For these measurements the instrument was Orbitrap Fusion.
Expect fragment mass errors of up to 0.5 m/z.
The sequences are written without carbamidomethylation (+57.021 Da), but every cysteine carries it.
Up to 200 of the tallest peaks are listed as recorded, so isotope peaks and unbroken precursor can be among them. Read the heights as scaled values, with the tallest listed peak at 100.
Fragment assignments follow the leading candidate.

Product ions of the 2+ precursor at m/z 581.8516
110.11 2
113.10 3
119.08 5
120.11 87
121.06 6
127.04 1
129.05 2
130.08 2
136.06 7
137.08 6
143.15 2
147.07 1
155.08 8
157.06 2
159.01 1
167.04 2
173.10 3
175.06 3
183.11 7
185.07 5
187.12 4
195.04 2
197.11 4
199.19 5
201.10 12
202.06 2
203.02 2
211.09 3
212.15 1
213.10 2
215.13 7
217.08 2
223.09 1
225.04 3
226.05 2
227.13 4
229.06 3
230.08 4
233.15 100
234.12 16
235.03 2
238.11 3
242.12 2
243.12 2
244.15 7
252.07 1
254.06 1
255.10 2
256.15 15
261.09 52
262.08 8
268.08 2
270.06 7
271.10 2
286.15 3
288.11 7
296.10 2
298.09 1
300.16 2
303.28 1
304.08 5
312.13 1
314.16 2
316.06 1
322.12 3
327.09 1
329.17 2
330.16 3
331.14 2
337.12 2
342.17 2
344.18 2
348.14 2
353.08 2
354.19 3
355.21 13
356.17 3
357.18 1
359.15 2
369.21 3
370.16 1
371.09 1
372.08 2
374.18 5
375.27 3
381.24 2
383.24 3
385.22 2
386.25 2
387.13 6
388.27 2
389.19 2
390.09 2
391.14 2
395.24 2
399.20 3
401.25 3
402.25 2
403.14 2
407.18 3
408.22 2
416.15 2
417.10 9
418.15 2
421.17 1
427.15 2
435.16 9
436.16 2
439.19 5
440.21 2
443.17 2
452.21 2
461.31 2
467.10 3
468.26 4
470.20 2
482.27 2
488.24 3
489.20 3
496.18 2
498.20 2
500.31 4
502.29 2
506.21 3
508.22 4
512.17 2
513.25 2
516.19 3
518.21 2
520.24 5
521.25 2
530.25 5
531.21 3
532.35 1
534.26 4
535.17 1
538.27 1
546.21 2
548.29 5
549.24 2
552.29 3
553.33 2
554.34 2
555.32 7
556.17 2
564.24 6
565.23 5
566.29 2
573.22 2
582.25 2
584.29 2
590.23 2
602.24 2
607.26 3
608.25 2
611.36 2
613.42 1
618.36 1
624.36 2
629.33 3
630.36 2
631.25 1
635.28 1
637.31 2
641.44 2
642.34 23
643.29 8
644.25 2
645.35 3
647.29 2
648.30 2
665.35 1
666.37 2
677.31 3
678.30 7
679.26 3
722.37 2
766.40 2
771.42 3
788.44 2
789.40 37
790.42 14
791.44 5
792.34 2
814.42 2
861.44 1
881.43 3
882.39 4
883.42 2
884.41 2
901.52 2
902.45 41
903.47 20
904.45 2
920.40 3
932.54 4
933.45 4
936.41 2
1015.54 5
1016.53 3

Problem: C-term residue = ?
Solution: That is lysine (K).

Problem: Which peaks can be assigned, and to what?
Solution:
  155.08 y_1 +K[Label:13C(6)15N(2)]
  256.15 y_2 +T
  355.21 y_3 +V
  468.26 y_4 +L
  555.32 y_5 +S
  642.34 y_6 +S
  789.40 y_7 +F
  902.45 y_8 +L
  1015.54 y_9 +L
  261.09 b_2 +FL
  374.18 b_3 +L
  238.11 y_2-H2O
  624.36 y_6-H2O
  771.42 y_7-H2O
  243.12 b_2-H2O
  677.31 b_6-H2O
  233.15 a_2
  556.17 y_5 13C
  643.29 y_6 13C
  903.47 y_8 13C
  1016.53 y_9 13C

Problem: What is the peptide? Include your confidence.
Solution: {"FLLFSSLVTK[Label:13C(6)15N(2)]": 0.99}

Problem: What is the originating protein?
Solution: BOS complex subunit NOMO1 (NOMO1, Q15155), residues 235 to 244 (shared; other genes: 2).